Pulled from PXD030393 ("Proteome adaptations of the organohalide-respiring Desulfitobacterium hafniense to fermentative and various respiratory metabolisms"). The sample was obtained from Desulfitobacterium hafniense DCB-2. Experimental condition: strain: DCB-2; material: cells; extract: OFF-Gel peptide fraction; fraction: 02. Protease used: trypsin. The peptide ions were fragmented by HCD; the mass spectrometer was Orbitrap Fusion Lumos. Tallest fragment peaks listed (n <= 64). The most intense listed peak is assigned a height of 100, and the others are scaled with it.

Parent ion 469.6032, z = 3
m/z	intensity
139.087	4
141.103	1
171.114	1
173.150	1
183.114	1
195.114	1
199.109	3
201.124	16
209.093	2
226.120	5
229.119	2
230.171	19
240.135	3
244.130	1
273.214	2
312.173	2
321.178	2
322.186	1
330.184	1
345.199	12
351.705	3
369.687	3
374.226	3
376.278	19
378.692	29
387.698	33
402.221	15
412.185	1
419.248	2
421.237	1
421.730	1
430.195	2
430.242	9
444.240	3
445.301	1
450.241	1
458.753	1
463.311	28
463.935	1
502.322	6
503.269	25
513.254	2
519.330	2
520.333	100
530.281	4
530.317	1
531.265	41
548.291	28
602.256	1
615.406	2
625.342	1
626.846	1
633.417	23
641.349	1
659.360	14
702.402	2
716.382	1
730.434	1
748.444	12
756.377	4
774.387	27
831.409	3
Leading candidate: DGEK[TMT6plex]DLGSK[TMT6plex] - 0.99
Precursor error: +4.2 ppm
Explained intensity: 64%
Bond coverage: 5 of 8
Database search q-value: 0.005
Source protein: Putative cell wall binding repeat 2-containing protein (Dhaf_4483, B8FWI6)
Position in protein: 380-388
Neutral mass: 1405.788 Da
Fragment matches: 520.33 -> y3, 387.70 -> b5++, 378.69 -> b5-H2O++, 463.31 -> y2, 774.39 -> b5, 633.42 -> y4, 230.17 -> cleaved tag, 376.28 -> y1, 201.12 -> int DL-CO, 659.36 -> b4, 748.44 -> y5, 502.32 -> y3-H2O, 756.38 -> b5-H2O, 444.24 -> b6++, 321.18 -> b4-H2O++, 229.12 -> int DL, 615.41 -> y4-H2O, 730.43 -> y5-H2O, 641.35 -> b4-H2O, 330.18 -> b4++, 171.11 -> int LG, 445.30 -> y2-H2O